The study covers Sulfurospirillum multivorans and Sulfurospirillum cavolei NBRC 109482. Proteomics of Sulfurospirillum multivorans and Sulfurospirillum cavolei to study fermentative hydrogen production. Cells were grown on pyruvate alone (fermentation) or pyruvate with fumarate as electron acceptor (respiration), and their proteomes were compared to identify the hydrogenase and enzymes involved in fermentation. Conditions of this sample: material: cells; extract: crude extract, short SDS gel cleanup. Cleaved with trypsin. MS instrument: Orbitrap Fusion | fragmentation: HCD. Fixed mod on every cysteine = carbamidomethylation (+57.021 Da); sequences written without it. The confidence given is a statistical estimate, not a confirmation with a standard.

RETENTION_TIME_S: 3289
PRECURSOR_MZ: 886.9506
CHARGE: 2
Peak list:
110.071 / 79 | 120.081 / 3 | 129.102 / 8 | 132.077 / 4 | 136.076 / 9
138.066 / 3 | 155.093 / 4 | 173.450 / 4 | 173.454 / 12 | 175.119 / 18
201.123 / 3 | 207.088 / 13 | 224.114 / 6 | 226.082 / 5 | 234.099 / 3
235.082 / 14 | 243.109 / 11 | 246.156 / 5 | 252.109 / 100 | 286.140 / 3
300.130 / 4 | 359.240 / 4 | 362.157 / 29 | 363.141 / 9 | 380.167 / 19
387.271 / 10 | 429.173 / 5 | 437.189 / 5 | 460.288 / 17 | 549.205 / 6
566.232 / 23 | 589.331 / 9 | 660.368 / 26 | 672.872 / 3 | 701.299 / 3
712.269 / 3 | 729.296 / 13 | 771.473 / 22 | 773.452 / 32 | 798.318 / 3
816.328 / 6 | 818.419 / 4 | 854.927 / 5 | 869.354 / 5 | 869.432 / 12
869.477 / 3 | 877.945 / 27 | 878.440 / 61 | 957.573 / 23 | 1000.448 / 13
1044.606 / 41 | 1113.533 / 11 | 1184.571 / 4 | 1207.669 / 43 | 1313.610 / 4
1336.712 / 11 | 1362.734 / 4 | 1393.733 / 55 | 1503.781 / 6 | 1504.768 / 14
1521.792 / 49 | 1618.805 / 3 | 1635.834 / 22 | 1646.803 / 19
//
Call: HNQGEYSAIIAETIAR - 99%
Modifications: none; Calculated monoisotopic mass: 1771.8853 Da; Error: +0.8 ppm; Share of listed intensity explained: 86%; Bond coverage: 14 of 15; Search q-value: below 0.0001; Protein match: L-proline glycine betaine binding ABC transporter protein ProX (proX, A0AA86AIF1); Position in protein: 189-204; Species: Sulfurospirillum multivorans
Annotated peaks: y1+ = 175.12 | y2+ = 246.16 | y3+ = 359.24 | y4+ = 460.29 | y5+ = 589.33 | y6+ = 660.37 | y7+ = 773.45 | y9+ = 957.57 | y10+ = 1044.61 | y11+ = 1207.67 | y12+ = 1336.71 | y13+ = 1393.73 | y14+ = 1521.79 | y15+ = 1635.83 | y15++ = 818.42 | b2+ = 252.11 | b3+ = 380.17 | b4+ = 437.19 | b5+ = 566.23 | b6+ = 729.30 | b7+ = 816.33 | b9+ = 1000.45 | b10+ = 1113.53 | b11+ = 1184.57 | b12+ = 1313.61 | y14-H2O+ = 1503.78 | y14-NH3+ = 1504.77 | y15-NH3+ = 1618.81 | b2-H2O+ = 234.10 | b2-NH3+ = 235.08 | b3-H2O+ = 362.16 | b3-NH3+ = 363.14 | b5-NH3+ = 549.21 | b6-NH3+ = 712.27 | b7-H2O+ = 798.32 | b8-H2O+ = 869.35 | a2+ = 224.11 | a6+ = 701.30 | prec-H2O++ = 877.95 | prec-NH3++ = 878.44 | NQ internal = 243.11 | NQG internal = 300.13 | NQGE internal = 429.17 | immonium H = 110.07 | immonium Y = 136.08